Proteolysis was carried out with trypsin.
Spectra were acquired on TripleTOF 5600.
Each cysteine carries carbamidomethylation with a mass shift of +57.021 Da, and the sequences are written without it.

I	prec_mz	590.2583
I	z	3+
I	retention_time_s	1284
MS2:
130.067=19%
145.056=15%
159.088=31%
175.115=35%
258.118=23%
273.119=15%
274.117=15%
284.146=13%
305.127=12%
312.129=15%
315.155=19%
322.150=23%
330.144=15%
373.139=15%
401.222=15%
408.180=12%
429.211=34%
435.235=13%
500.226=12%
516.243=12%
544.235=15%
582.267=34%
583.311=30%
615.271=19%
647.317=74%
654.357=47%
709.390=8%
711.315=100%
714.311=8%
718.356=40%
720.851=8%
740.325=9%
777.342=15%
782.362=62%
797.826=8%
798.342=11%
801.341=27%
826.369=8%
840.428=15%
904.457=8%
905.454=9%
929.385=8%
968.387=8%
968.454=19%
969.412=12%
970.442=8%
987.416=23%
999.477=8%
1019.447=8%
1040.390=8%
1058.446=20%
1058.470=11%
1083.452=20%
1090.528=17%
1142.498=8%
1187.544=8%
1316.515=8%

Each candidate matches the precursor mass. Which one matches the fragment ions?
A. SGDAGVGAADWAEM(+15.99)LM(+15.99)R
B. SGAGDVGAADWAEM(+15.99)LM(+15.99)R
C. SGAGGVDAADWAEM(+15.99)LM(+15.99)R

The answer is SGAGGVDAADWAEM(+15.99)LM(+15.99)R, option C. b and y ion matches: 15 for A, 17 for B and 19 for C.

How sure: firm
Peak labels:
| m/z | ion |
|---|---|
| 175.115 | y1 |
| 322.150 | y2 |
| 435.235 | y3 |
| 582.267 | y4 |
| 711.315 | y5 |
| 782.362 | y6 |
| 968.454 | y7 |
| 1083.452 | y8 |
| 777.342 | y14^2 |
| 145.056 | b2 |
| 273.119 | b4 |
| 330.144 | b5 |
| 429.211 | b6 |
| 544.235 | b7 |
| 615.271 | b8 |
| 801.341 | b10 |
| 987.416 | b11 |
| 1058.446 | b12 |
| 1187.544 | b13 |
| 305.127 | y2-NH3 |
| 647.317 | y5-CH4SO |
| 718.356 | y6-CH4SO |
| 1019.447 | y8-CH4SO |
| 740.325 | y13-NH3^2 |
| 312.129 | b5-H2O |
| 969.412 | b11-H2O |
| 1316.515 | b14-H2O |
| 516.243 | a7 |
| 258.118 | internal WA |
| 373.139 | internal DAAD |